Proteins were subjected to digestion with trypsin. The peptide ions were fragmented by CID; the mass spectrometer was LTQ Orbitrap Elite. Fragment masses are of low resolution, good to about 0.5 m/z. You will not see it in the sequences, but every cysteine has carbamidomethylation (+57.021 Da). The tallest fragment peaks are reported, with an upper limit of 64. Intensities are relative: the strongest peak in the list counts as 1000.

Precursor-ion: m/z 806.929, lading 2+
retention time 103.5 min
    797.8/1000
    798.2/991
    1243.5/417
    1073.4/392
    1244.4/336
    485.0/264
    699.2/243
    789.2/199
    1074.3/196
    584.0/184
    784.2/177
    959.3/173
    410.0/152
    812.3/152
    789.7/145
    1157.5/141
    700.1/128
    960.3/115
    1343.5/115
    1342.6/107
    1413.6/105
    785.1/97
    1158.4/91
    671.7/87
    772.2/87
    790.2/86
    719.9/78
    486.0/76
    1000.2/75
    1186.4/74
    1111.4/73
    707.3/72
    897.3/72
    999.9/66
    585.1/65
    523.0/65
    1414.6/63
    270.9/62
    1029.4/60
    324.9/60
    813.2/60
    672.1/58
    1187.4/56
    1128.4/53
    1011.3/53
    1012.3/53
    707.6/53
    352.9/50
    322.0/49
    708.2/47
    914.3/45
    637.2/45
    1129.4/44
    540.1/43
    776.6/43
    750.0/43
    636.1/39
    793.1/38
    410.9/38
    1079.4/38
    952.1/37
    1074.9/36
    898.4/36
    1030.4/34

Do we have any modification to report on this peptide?
None.

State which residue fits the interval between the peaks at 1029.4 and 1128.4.
The difference is 99.0, which corresponds to valine (V), residue mass 99.1.

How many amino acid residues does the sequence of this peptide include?
14 amino acid residues.

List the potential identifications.
  QAAVGLNFIDVYFR, near certain

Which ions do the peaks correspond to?
797.8	p-H2O 2+
1243.5	y10
1073.4	y8
1244.4	y10 13C
485.0	y3
699.2	y5
1074.3	y8 13C
584.0	y4
784.2	b8-NH3
959.3	y7
410.0	b5-NH3
812.3	y6
700.1	y5 13C
960.3	y7 13C
1342.6	y11
1413.6	y12
785.1	b8-NH3 13C
671.7	y11 2+
486.0	y3 13C
1186.4	y9
1111.4	b11-NH3
707.3	y12 2+
897.3	b9-NH3
585.1	y4 13C
523.0	b6-NH3
1414.6	y12 13C
270.9	b3
1029.4	b10
813.2	y6 13C
1187.4	y9 13C
1128.4	b11
1011.3	b10-H2O
1012.3	b10-NH3
352.9	b4-NH3
322.0	y2
914.3	b9
637.2	b7-NH3
1129.4	b11 13C
540.1	b6
636.1	b7-H2O
410.9	b5-NH3 13C
898.4	b9-NH3 13C
1030.4	b10 13C

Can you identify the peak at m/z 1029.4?
m/z 1029.4 = b10; the first 10 residues (QAAVGLNFID), charge 1+.